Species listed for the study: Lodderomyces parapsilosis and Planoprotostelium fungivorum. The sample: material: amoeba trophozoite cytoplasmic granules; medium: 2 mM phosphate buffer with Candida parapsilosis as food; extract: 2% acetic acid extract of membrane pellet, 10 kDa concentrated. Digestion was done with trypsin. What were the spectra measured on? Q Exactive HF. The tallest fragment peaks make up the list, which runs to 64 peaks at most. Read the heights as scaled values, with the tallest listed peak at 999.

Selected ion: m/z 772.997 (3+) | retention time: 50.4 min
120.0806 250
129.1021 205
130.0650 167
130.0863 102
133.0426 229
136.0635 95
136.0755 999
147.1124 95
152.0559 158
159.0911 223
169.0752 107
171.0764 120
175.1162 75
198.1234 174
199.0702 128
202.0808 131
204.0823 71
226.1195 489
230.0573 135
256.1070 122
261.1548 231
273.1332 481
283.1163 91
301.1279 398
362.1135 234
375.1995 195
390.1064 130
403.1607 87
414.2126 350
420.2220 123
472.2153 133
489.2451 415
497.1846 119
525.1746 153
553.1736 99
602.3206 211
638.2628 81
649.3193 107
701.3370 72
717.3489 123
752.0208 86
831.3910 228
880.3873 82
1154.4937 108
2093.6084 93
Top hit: NWIC(+57.02)SNYPQYC(+57.02)NDINNGGK [0.99]
Elemental formula: C98H141N29O33S2
Explained intensity: 73%
Cleavages seen: 10 of 18
Measured neutral mass: 2315.969 Da
Stretches of unproven order: N1-W2, C4-Q9, Y10-C11
Peak assignments:
120.0806 250 ?
129.1021 205 y1-18
130.0650 167 ?
130.0863 102 y1-17
133.0426 229 imm C(cam)
136.0635 95 ?
136.0755 999 imm Y
147.1124 95 y1
152.0559 158 ?
159.0911 223 imm W
169.0752 107 ?
171.0764 120 ?
175.1162 75 ?
198.1234 174 int. PQ-28
199.0702 128 ?
202.0808 131 int. SN
204.0823 71 ?
226.1195 489 int. PQ
230.0573 135 ?
256.1070 122 ?
261.1548 231 y3
273.1332 481 a2
283.1163 91 b2-18
301.1279 398 b2
362.1135 234 int. C(+57.02)SN
375.1995 195 y4
390.1064 130 int. C(+57.02)ND
403.1607 87 ?
414.2126 350 b3
420.2220 123 ?
472.2153 133 y5-17
489.2451 415 y5
497.1846 119 ?
525.1746 153 int. C(+57.02)SNY
553.1736 99 int. YC(+57.02)ND
602.3206 211 y6
638.2628 81 ?
649.3193 107 ?
701.3370 72 ?
717.3489 123 y7
752.0208 86 ?
831.3910 228 y8
880.3873 82 ?
1154.4937 108 y10
2093.6084 93 ?